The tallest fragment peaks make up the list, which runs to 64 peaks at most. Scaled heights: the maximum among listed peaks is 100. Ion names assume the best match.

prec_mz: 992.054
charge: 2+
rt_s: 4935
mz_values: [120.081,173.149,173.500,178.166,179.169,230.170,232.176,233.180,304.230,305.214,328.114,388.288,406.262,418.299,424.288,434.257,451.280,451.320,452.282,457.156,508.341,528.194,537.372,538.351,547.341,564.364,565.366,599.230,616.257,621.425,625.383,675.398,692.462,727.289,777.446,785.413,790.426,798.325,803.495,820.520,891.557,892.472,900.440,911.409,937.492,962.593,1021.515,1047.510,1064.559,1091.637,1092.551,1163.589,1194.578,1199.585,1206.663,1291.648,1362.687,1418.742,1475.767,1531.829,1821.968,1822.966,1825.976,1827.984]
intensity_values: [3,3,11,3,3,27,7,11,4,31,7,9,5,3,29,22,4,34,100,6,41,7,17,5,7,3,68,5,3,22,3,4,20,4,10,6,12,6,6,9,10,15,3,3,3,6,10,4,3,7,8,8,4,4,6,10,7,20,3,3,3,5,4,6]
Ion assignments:
451.320  y1
508.341  y2
621.425  y3
692.462  y4
820.520  y5
891.557  y6
962.593  y7
1091.637  y8
1206.663  y9
1418.742  y11
1531.829  y12
452.282  b1
565.366  b2
777.446  b4
892.472  b5
1021.515  b6
1092.551  b7
1163.589  b8
1291.648  b9
1362.687  b10
1475.767  b11
803.495  y5-NH3
424.288  a1
537.372  a2
1064.559  a7
328.114  internal-PDD
457.156  internal-PDDE
528.194  internal-PDDEA
599.230  internal-PDDEAA
120.081  immonium F
305.214  whole tag
Peptide matches:
1. [TMTpro]-FLPDDEAAQALGK[TMTpro]: 0.99
Likely also present: [TMTpro]-EIQDFFDC[Carbamidomethyl]SSK[TMTpro], charge 2, m/z 992.50; its peaks: y2 538.351, b2 547.341, y3 625.383, b3 675.398, y4 785.413, b4 790.426, y5 900.440, b5 937.492, y6 1047.510, y7 1194.578, b7 1199.585

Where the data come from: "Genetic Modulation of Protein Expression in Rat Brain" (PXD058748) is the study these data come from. Origin (species): Rattus norvegicus. For digestion, trypsin was used. Instrument: Orbitrap Fusion; fragmentation: HCD.